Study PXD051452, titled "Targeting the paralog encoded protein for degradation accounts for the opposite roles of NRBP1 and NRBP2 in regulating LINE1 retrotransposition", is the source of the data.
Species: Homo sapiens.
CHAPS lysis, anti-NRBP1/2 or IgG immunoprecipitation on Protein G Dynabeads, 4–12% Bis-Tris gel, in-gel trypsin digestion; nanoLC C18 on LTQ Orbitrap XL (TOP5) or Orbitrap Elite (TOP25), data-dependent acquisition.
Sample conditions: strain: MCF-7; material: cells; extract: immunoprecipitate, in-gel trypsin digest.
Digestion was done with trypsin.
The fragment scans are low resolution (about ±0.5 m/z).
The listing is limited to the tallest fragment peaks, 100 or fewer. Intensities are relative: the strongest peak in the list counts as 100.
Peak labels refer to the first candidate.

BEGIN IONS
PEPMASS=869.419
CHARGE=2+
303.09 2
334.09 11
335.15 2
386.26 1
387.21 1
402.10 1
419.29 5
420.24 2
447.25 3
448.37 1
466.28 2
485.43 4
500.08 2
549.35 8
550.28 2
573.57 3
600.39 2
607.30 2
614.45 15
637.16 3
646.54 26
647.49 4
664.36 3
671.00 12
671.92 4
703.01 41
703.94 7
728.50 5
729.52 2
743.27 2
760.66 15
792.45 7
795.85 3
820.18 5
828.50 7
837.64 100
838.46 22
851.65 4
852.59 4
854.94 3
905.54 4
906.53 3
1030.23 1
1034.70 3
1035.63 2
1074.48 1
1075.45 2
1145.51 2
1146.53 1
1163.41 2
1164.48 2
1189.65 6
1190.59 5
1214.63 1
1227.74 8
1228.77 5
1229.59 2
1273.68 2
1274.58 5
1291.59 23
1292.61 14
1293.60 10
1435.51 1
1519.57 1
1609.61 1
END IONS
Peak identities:
303.09 → y2
549.35 → y4
664.36 → y5
792.45 → y6
905.54 → y7
1034.70 → y8
1291.59 → y10
646.54 → y10++
703.01 → y11++
760.66 → y12++
795.85 → y13++
334.09 → b3
447.25 → b4
1074.48 → b9
1189.65 → b10
1273.68 → y10-H2O
1274.58 → y10-NH3
419.29 → a4
448.37 → b4 isotope
550.28 → y4 isotope
1035.63 → y8 isotope
1190.59 → b10 isotope
1292.61 → y10 isotope
Putative IDs: {"FADLPC(+57.02)ELQDM(+15.99)VRK": "99%"}
Theoretical neutral mass: 1736.8226 Da; Share of listed intensity explained: 42%; Cleavages seen: 10 of 13; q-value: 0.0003; From protein: Tight junction-associated protein 1 (TJAP1, Q5JTD0); Species: Homo sapiens; Precursor neutral mass: 1736.823 Da; Order taken from the database: P5-C6, M11-V12, R13-K14